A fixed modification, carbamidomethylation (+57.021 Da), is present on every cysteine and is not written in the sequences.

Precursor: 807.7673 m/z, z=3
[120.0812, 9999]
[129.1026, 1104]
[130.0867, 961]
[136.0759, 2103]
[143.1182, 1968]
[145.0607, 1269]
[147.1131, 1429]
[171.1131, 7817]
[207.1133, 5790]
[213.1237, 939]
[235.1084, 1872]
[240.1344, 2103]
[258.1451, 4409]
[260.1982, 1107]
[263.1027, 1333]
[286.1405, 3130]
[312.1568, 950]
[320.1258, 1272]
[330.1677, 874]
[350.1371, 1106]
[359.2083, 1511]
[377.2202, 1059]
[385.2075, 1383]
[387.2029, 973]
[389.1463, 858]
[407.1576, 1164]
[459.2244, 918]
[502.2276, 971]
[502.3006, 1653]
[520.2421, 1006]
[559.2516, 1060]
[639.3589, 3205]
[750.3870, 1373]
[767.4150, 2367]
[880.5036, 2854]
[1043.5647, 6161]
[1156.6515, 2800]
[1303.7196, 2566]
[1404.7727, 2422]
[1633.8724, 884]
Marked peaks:
  147.1131 y1 +K
  260.1982 y2 +L
  502.3006 y4 +NQ
  639.3589 y5 +H
  767.4150 y6 +Q
  880.5036 y7 +L
  1043.5647 y8 +Y
  1156.6515 y9 +I
  1303.7196 y10 +F
  1404.7727 y11 +T
  171.1131 b2 +LG
  258.1451 b3 +S
  520.2421 b5 +FD
  129.1026 y1-H2O
  130.0867 y1-NH3
  750.3870 y6-NH3
  240.1344 b3-H2O
  387.2029 b4-H2O
  502.2276 b5-H2O
  559.2516 b6-H2O
  143.1182 a2
  145.0607 internal-GS
  207.1133 internal-SF-CO
  235.1084 internal-SF
  263.1027 internal-FD
  286.1405 internal-DGL
  312.1568 internal-N[Deamidated]LT-H2O
  320.1258 internal-FDG
  330.1677 internal-N[Deamidated]LT
  350.1371 internal-SFD
  385.2075 internal-DGLV
  407.1576 internal-GSFD
  120.0812 imm F
  136.0759 imm Y
Candidates:
- LGSFDGLVN[Deamidated]LTFIYLQHNQLK: 0.85
Modified residues: deamidation on N9
Formula: C113H173N27O32
Share of listed intensity explained: 93%
Cleavages seen: 13 of 20
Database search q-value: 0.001
Species: Mus musculus

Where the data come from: Material from Mus musculus was analysed. Digest: trypsin. Recorded on Q Exactive HF.